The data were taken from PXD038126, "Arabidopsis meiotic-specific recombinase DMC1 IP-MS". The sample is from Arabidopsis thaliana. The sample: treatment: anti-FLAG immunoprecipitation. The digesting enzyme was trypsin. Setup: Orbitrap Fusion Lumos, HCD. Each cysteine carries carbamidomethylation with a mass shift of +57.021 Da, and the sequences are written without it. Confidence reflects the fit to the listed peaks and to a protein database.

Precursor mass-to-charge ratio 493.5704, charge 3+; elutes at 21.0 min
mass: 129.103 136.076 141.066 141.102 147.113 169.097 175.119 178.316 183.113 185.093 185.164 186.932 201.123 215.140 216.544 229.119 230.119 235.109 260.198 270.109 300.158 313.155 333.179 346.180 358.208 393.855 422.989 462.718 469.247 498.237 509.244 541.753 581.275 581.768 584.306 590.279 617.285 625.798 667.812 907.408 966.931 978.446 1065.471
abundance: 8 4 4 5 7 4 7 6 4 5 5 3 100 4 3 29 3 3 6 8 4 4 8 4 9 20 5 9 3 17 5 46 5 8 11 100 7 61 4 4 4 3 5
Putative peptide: DIAPSAGSDRYGGGR (secure, 99%)
Modifications: none
Chemical formula: C60H95N21O23
Calculated monoisotopic mass: 1477.6910 Da
Precursor error: -1.1 ppm
Explained intensity: 82%
Fragment assignments: 136.076 [Imm-Y]; 141.102 [internal-AP-CO]; 169.097 [internal-AP]; 175.119 [y1]; 185.093 [internal-PS]; 201.123 [a2]; 229.119 [b2]; 300.158 [b3]; 333.179 [y6²⁺]; 346.180 [y4]; 393.855 [y12³⁺]; 462.718 [y9²⁺]; 498.237 [y10²⁺]; 509.244 [y5]; 541.753 [y11²⁺]; 581.275 [y12-H2O²⁺]; 581.768 [y12-NH3²⁺]; 590.279 [y12²⁺]; 617.285 [y13-NH3²⁺]; 625.798 [y13²⁺]; 907.408 [y9-NH3]; 978.446 [y10-NH3]; 1065.471 [y11-NH3]